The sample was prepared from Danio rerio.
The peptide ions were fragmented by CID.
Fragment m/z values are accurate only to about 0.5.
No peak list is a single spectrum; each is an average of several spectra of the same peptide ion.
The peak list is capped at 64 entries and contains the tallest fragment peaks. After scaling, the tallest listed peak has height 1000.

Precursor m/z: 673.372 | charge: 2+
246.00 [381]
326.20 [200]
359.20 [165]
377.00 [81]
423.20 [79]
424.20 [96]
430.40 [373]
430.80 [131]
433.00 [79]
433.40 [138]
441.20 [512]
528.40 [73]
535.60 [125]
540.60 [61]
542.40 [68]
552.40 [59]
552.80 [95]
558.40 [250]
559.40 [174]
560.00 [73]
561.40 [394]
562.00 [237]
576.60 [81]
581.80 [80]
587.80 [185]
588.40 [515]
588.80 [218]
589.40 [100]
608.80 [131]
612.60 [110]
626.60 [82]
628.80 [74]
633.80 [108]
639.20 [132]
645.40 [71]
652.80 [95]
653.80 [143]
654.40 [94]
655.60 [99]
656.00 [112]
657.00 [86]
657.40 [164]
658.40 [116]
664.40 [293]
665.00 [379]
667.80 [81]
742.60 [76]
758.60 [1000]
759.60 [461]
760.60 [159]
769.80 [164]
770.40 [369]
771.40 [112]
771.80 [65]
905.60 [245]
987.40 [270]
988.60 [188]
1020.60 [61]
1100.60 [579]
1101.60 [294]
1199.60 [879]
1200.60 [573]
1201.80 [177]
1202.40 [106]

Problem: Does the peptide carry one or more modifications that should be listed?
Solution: Yes, the peptide has cyclisation to pyroglutamate on Q1.

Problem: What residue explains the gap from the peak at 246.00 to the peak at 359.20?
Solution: With a residue mass of 113.08, leucine or isoleucine (L/I) matches the gap of 113.20.

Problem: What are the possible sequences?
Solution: Q(pyro)LTDFSLQALVK (0.99)

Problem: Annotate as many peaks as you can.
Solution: 246.00 y(2), 326.20 b(3), 359.20 y(3), 423.20 b(4)-H2O, 424.20 b(4)-NH3, 430.40 y(4), 441.20 b(4), 552.40 y(10)-H2O 2+, 558.40 y(5), 561.40 y(10) 2+, 588.40 b(5), 654.40 y(6)-NH3, 657.40 b(6)-H2O, 664.40 p-H2O 2+, 758.60 y(7), 759.60 y(7) iso1, 770.40 b(7)-H2O, 905.60 y(8), 987.40 b(9), 988.60 b(9) iso1, 1020.60 y(9), 1100.60 b(10), 1101.60 b(10) iso1, 1199.60 b(11), 1200.60 b(11) iso1

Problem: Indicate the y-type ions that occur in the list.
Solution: y2, y3, y4, y5, y7, y8, y9 and y10.

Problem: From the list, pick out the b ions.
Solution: b3, b4, b5, b9, b10 and b11.

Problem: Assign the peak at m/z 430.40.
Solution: The identity of the m/z 430.40 peak is y(4): the last 4 residues (ALVK), charge 1+.

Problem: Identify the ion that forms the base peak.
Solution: The signal at m/z 758.60 is annotated y(7): the last 7 residues (SLQALVK), charge 1+.